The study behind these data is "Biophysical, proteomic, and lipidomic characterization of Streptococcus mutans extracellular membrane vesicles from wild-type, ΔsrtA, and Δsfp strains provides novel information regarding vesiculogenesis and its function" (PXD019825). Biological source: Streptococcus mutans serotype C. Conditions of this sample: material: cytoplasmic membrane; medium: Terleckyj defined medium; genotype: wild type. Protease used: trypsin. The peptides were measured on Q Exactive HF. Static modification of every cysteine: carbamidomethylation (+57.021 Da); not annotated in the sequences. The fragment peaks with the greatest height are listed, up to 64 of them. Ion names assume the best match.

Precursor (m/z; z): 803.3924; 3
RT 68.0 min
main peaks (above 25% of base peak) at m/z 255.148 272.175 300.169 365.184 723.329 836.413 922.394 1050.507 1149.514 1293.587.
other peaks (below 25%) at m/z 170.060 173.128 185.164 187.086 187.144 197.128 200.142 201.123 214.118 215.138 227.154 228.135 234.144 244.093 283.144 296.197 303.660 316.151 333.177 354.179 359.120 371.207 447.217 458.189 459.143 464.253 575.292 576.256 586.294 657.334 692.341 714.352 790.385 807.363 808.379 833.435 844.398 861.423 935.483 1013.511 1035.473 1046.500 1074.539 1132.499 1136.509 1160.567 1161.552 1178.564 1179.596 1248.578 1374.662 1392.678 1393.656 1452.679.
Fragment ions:
internal-VN	214.118
internal-NL	228.135
y2	234.144
a2	272.175
b2	300.169
y3	365.184
b3	371.207
internal-NLDD	458.189
internal-DDNN	459.143
y4	464.253
b5	586.294
y6	692.341
y7	807.363
y8	922.394
b10	1013.511
y9	1035.473
y20-NH3²⁺	1046.500
y10-NH3	1132.499
y10	1149.514
b11	1160.567
y11	1248.578
y13	1452.679
Peptide matches:
1) WIASQKGNAGFVNLDDNNVMSK (confidence 99%)
Modified residues: none | Calculated monoisotopic mass: 2407.1590 Da | Mass error: -1.5 ppm | Matched intensity: 44% | Bonds covered: 14 of 21 | Source protein: Maltose/maltodextrin ABC transporter, sugar-binding protein MalX (malX, Q8DT28) | Protein positions: 219-240 | Observed mass: 2407.155 Da